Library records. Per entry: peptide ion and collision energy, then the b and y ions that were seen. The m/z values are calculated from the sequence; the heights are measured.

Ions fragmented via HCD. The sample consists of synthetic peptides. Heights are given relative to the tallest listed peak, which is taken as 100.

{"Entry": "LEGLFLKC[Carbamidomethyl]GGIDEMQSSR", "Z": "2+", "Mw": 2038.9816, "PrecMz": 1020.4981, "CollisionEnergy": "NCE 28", "mz": [1239.509,899.435,1079.479,737.325,1367.604,560.308,300.155,175.119,673.392,814.382,961.518,684.306,608.282,1480.688,413.239,801.487,852.352,1022.457,1303.672,740.848,243.134,262.151,349.183,477.242,965.436,963.956,1627.757,1018.539,1432.714], "relInt": [100,61,52,47,41,32,30,28,27,27,26,22,21,20,18,17,16,16,15,14,6,6,6,6,6,5,5,4,4], "ion": ["y11","y16²⁺","y10","y6","y12","b5","b3","y1","b6","y14²⁺","b8","y12²⁺","y5","y13","b4","b7","y7","y9","b12","y13²⁺","b2","y2","y3","y4","y8","y17²⁺","y14","b9","b13"]}

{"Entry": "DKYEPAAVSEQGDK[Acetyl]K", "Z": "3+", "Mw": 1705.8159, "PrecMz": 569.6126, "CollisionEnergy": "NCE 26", "mz": [775.362,833.400,489.267,617.325,874.430,704.325,746.368,317.218,536.235,388.185,417.204,932.468,437.719,481.235,586.301,309.166,466.738,961.463,352.666,147.113,317.148,432.245,1003.505,1090.505,244.129,502.256,633.288,407.193], "relInt": [100,94,45,37,32,31,28,23,19,17,16,15,11,11,11,9,9,8,7,5,5,5,5,5,2,2,2,1], "ion": ["b7","y7","y4","y5","b8","b6","y6","y2","b4","b7²⁺","y7²⁺","y8","b8²⁺","b9²⁺","y11²⁺","y5²⁺","y8²⁺","b9","b6²⁺","y1","b5²⁺","y3","y9","b10","b2","y9²⁺","b5","b3"]}

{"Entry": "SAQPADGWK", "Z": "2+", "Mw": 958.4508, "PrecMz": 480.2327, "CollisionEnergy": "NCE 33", "mz": [673.330,159.076,390.214,576.278,505.241,147.113,287.135,337.169,333.192,801.389], "relInt": [100,31,24,12,11,8,8,6,5,3], "ion": ["y6","b2","y3","y5","y4","y1","b3","y6²⁺","y2","y7"]}

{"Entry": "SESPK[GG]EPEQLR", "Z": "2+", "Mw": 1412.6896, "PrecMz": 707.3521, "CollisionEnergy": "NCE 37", "mz": [642.357,555.799,771.400,1110.590,1013.537,217.082,175.119,416.262,1197.622,599.315,304.114,288.203,507.272,545.304], "relInt": [100,72,50,27,24,22,10,9,9,5,4,3,3,3], "ion": ["y5","y8²⁺","y6","y8","y7","b2","y1","y3","y9","y9²⁺","b3","y2","y7²⁺","y4"]}